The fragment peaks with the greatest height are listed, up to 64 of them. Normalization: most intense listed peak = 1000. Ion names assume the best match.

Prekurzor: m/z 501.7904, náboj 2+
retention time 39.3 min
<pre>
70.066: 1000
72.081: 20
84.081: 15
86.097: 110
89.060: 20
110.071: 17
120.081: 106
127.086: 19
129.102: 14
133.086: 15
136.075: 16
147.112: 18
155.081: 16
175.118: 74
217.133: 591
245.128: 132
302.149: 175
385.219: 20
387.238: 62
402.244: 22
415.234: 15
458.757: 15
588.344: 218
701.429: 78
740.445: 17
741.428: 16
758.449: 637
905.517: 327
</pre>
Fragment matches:
70.066: Imm-P
72.081: Imm-V
86.097: Imm-L/I
120.081: Imm-F
175.118: y1
217.133: a2
245.128: b2
302.149: b3
385.219: y3-NH3
387.238: a4
402.244: y3
415.234: b4
588.344: y5
701.429: y6
740.445: y7-H2O
741.428: y7-NH3
758.449: y7
905.517: y8
Interpretation: PFGLSVNLR (high)
Modifications: none; Chemical formula: C46H75N13O12; Error: +0.4 ppm; Share of listed intensity explained: 96%; Bonds covered: 6 of 8; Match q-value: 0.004; Residues whose order the peaks leave open: S5-V6, N7-L8

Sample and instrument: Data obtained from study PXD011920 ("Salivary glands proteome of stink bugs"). Comparative proteomics of salivary glands from two phytophagous stink bugs, the invasive brown marmorated stink bug and the native southern green stink bug, to characterise salivary proteins potentially involved in plant-insect interactions. Salivary glands were dissected from mature females of each species and analysed by LC-MS/MS. Experimental condition: material: salivary glands (mature females); extract: soluble protein, trypsin digest. Enzymatic digestion was performed using trypsin. The spectra were recorded on Q Exactive Plus.